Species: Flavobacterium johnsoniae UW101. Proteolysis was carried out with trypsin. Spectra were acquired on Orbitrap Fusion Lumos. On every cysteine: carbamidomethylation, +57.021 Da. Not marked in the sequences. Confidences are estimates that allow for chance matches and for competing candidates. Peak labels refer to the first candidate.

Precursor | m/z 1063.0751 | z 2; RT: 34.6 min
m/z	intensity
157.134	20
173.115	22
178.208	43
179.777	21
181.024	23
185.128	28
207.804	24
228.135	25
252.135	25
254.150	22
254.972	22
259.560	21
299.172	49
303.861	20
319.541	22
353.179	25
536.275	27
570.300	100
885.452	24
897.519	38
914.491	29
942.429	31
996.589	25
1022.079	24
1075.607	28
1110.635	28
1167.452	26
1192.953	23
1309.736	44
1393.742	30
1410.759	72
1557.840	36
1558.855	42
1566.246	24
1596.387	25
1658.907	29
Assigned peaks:
570.300 y5
897.519 y8
996.589 y9
1110.635 y10
1309.736 y12
1410.759 y13
1557.840 y14
1658.907 y15
185.128 b2
299.172 b3
1393.742 y13-NH3
157.134 a2
228.135 internal-IN
1558.855 y14 iso1
Possible identities:
1. AINPATFTAQNVTLIHQGTK [0.99]
Elemental formula: C94H153N27O29; Calculated mass: 2124.1328 Da; Precursor error: +1.4 ppm; Matched intensity: 51%; Backbone bonds with an ion: 10 of 19; Source protein: Uncharacterized protein (Fjoh_3246, A5FEV3); Residues: 2090-2109; Protein's organism: Flavobacterium johnsoniae; Stretches of unproven order: A1-I2, P4-A5, A9-Q10, T13-I15, H16-K20